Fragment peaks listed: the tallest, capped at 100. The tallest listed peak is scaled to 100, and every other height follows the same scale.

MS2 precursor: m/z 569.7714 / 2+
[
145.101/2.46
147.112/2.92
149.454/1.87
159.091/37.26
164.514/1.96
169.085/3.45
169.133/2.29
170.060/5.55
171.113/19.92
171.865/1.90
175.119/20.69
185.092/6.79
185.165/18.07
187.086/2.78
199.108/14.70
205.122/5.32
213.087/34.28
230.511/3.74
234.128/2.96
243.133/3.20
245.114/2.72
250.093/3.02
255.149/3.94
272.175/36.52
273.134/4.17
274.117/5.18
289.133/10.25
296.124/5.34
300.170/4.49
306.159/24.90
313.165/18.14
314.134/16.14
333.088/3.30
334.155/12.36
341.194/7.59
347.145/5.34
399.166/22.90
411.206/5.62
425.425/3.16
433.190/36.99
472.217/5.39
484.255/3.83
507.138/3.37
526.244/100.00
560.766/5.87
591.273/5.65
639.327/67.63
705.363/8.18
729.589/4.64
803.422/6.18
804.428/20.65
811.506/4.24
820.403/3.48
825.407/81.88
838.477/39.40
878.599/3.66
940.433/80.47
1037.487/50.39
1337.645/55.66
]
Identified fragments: imm. W (159.091) | a2 (171.113) | y1 (175.119) | internal PD-CO (185.092) | b2 (199.108) | internal PD (213.087) | internal WL-CO (272.175) | y2-NH3 (289.133) | b3-H2O (296.124) | internal WL (300.170) | y2 (306.159) | b3 (314.134) | internal PDW (399.166) | internal DWLG (472.217) | y4 (526.244) | precursor-H2O++ (560.766) | y5 (639.327) | y6 (825.407) | y7 (940.433) | y8 (1037.487)
Possible sequences:
1. TPDWLGYMR: 99%
Modified residues: none | Chemical formula: C52H75N13O14S | Calculated monoisotopic mass: 1137.5277 Da | Error: +0.5 ppm | Matched intensity: 66% | Bonds covered: 7 of 8 | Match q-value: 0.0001 | Precursor neutral mass: 1137.528 Da | Stretches of unproven order: G6-Y7

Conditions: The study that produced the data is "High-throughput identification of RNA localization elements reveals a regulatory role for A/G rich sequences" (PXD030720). Material from Mus musculus was analysed. The study identifies RNA sequence elements in mouse 3′ UTRs that direct transcripts to neurites, using a massively parallel reporter assay in neuronal cell lines. Proteins binding the identified localization elements were found by pull-down with desthiobiotinylated RNA probes from lysates of differentiated CAD or N2a cells, followed by LC-MS/MS. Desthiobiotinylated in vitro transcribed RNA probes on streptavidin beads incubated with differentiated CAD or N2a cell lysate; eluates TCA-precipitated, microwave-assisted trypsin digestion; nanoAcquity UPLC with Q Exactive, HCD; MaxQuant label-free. Experimental condition: material: RNA pull-down eluate from differentiated neuronal cell lysate; extract: desthiobiotinylated RNA affinity purification. Digestion of the proteins employed trypsin. Instrument of acquisition: Q Exactive HF. Fragment peaks have been charge-reduced to 1+ wherever their charge could be determined.